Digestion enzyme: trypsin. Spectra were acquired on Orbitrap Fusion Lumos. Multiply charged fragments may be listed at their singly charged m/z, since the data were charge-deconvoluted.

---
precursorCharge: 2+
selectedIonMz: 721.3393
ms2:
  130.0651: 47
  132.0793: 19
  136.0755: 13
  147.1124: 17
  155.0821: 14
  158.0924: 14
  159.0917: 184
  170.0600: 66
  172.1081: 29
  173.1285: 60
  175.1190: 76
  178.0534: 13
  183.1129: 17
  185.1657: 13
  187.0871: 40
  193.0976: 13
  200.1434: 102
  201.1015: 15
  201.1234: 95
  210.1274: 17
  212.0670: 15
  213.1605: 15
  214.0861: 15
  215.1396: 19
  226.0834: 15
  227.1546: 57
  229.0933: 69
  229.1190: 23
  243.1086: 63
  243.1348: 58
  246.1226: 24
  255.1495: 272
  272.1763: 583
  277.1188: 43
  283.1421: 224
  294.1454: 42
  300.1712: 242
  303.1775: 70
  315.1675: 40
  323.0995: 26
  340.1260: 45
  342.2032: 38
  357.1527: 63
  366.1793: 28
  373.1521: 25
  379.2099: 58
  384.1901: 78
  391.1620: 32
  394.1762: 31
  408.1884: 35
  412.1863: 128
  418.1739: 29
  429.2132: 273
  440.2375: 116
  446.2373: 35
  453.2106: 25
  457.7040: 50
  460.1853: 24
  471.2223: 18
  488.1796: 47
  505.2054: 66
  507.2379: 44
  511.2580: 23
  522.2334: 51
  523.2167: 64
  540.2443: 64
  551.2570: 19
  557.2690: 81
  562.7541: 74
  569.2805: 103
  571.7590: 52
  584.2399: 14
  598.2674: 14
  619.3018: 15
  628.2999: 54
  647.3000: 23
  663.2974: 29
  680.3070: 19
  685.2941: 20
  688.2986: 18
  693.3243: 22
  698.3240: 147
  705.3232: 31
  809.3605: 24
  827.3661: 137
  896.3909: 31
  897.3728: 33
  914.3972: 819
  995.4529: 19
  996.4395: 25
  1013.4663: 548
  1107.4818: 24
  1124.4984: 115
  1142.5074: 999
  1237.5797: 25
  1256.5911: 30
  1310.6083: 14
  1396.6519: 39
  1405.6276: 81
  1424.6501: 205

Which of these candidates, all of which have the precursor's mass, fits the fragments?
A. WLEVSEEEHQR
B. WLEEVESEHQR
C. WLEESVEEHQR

A. Matching the b and y ions to the spectrum gives 15 for A, 11 for B and 12 for C.

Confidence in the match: confident
Explained peaks:
158.0924: y1-NH3
159.0917: immonium W
175.1190: y1
201.1234: int. EV-CO
215.1396: int. LE-CO
229.1190: int. EV
243.1348: int. LE
272.1763: a2
300.1712: b2
303.1775: y2
342.2032: int. LEV
429.2132: b3
440.2375: y3
457.7040: y7^2+
507.2379: y8^2+
562.7541: y9-H2O^2+
569.2805: y4
571.7590: y9^2+
628.2999: y10^2+
680.3070: y5-H2O
698.3240: y5
809.3605: y6-H2O
827.3661: y6
896.3909: y7-H2O
897.3728: y7-NH3
914.3972: y7
995.4529: y8-H2O
996.4395: y8-NH3
1013.4663: y8
1124.4984: y9-H2O
1142.5074: y9
1237.5797: y10-H2O